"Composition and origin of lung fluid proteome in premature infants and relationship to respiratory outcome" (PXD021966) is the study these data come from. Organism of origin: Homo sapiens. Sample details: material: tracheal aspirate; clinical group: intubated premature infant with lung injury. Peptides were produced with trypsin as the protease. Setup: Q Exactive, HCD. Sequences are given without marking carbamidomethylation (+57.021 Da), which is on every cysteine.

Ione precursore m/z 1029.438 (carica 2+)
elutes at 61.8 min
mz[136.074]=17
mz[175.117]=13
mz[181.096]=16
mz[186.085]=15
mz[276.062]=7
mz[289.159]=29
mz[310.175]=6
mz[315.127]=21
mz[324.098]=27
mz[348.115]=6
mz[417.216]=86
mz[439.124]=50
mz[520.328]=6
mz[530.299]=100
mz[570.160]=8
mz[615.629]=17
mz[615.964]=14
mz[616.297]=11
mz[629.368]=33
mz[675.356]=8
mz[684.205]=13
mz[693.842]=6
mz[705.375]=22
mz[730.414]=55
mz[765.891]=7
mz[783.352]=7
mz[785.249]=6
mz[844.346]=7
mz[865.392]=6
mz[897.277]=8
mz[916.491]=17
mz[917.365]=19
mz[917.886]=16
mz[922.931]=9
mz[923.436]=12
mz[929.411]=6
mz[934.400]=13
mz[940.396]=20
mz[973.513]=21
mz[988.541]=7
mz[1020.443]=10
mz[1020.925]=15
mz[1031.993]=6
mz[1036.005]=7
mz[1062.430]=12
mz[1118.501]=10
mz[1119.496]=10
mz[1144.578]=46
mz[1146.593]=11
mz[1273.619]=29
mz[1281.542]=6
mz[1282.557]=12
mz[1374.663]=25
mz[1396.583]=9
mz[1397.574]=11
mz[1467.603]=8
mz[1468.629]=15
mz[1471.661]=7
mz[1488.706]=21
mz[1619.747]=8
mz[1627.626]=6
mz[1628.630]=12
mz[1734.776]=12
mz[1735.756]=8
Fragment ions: 175.117 -> y1+; 289.159 -> y2+; 417.216 -> y3+; 530.299 -> y4+; 629.368 -> y5+; 730.414 -> y6+; 916.491 -> y7+; 973.513 -> y8+; 1144.578 -> y10+; 1273.619 -> y11+; 1374.663 -> y12+; 1488.706 -> y13+; 1619.747 -> y14+; 1734.776 -> y15+; 324.098 -> b2+; 439.124 -> b3+; 570.160 -> b4+; 684.205 -> b5+; 785.249 -> b6+; 1020.925 -> p-NH3++; 276.062 -> int(CD); 136.074 -> immonium Y
What it could be:
1) YCDMNTENGGWTVIQNR (secure, 99%)
PTMs: only the fixed ones
Calculated monoisotopic mass: 2056.8731 Da
Matched intensity: 59%
Backbone bonds with an ion: 14 of 16
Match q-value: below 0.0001
Species: Homo sapiens
Neutral mass: 2056.861 Da